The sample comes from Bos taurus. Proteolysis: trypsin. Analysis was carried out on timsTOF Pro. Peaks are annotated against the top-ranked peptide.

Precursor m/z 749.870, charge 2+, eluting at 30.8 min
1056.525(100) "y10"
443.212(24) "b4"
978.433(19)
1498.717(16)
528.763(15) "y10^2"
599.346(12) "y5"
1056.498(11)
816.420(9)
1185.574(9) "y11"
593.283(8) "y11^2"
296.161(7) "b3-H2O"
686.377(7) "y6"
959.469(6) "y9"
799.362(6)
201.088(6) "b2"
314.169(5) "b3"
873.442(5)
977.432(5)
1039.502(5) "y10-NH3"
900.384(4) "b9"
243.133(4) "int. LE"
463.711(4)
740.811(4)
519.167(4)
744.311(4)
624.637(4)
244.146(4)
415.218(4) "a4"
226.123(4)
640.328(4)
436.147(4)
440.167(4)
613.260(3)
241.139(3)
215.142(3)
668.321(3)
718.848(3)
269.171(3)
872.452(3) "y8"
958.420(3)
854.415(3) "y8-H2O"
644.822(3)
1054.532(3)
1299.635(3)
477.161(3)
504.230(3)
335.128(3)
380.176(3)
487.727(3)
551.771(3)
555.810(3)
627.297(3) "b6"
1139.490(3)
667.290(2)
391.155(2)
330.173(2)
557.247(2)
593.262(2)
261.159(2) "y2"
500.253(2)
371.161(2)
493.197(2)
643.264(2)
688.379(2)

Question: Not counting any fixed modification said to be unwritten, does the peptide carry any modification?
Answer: The answer is no.

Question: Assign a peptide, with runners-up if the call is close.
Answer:
  EALEPSGESPIQNK (0.99)

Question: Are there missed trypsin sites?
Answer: There are none.

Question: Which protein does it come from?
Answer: Erlin (ERLIN1, G3N0U8), residues 331 to 344.

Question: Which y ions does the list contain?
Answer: y2, y5, y6, y8, y9, y10 and y11.